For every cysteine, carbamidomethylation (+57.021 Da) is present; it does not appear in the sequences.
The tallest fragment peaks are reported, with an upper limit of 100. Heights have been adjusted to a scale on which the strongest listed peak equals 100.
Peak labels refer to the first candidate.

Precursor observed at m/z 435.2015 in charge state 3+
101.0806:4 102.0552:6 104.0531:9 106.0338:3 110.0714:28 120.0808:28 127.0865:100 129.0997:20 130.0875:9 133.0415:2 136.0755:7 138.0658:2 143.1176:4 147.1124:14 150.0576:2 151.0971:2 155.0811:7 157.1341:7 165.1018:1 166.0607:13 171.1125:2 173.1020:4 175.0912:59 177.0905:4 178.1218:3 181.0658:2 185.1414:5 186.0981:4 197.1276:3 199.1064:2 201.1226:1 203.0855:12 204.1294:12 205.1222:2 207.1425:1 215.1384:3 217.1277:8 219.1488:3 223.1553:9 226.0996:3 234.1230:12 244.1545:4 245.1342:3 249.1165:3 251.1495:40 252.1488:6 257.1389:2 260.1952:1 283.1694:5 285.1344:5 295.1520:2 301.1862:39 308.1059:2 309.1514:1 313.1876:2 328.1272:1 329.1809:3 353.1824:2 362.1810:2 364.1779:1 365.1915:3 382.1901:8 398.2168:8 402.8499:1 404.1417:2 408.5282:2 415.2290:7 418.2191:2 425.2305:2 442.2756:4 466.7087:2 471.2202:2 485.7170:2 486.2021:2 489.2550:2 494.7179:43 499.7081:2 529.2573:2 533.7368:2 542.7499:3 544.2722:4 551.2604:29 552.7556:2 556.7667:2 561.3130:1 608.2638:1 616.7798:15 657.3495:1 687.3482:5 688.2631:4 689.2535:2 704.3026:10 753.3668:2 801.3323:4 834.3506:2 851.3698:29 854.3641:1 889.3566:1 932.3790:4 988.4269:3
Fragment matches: {"102.0552": "E immonium", "104.0531": "M immonium", "110.0714": "H immonium", "120.0808": "F immonium", "127.0865": "internal-PG-CO", "130.0875": "y1-NH3", "133.0415": "C(cam) immonium", "147.1124": "y1", "151.0971": "y3++", "155.0811": "internal-PG", "175.0912": "a2", "203.0855": "b2", "223.1553": "internal-LH-CO", "251.1495": "internal-LH", "257.1389": "internal-HF-CO", "285.1344": "internal-HF", "301.1862": "y3", "308.1059": "internal-FC", "382.1901": "internal-MLH", "398.2168": "internal-LHF", "415.2290": "y4", "485.7170": "y8-H2O++", "486.2021": "y8-NH3++", "494.7179": "y8++", "529.2573": "internal-MLHF", "542.7499": "y9-NH3++", "544.2722": "y5", "551.2604": "y9++", "608.2638": "y10-NH3++", "616.7798": "y10++", "704.3026": "y6", "834.3506": "y7-NH3", "851.3698": "y7", "988.4269": "y8"}
What it could be:
- AMLHFCENPGK	0.99
Chemical formula: C56H86N16O16S2
Calculated mass: 1302.5849 Da
Precursor mass error: -1.7 ppm
Bonds covered: 9 of 10
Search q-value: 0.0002
Species: Escherichia coli
Order not shown by the fragments: P9-G10

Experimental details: Derived from Escherichia coli. Sample conditions: material: cells; extract: insoluble protein aggregates (detergent-washed pellet). Digestion enzyme: trypsin. The instrument was Q Exactive HF.